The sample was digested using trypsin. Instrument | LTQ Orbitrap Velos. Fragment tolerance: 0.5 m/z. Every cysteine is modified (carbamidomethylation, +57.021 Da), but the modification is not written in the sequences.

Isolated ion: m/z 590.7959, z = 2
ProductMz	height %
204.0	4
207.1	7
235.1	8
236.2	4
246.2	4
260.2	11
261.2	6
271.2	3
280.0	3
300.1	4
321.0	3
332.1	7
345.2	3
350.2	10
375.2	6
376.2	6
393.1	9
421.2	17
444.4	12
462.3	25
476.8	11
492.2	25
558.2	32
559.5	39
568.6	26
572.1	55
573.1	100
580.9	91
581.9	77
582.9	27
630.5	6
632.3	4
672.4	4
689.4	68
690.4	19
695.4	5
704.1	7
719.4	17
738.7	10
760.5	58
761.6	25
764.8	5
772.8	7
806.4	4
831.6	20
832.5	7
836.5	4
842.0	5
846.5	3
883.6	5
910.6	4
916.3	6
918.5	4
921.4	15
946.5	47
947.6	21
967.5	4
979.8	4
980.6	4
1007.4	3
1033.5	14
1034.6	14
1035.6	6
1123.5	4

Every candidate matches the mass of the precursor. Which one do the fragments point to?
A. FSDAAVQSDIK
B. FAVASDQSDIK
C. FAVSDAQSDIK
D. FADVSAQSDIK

FSDAAVQSDIK, listed as A.

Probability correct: 99%
Ion assignments: y2+ 260.2, y3+ 375.2, y4+ 462.3, y6+ 689.4, y7+ 760.5, y8+ 831.6, y9+ 946.5, y10+ 1033.5, b2+ 235.1, b3+ 350.2, b4+ 421.2, b5+ 492.2, b7+ 719.4, b8+ 806.4, b9+ 921.4, y4-H2O+ 444.4, y6-NH3+ 672.4, b3-H2O+ 332.1, a2+ 207.1, a4+ 393.1, y6+ 13C 690.4, y7+ 13C 761.6, y8+ 13C 832.5, y9+ 13C 947.6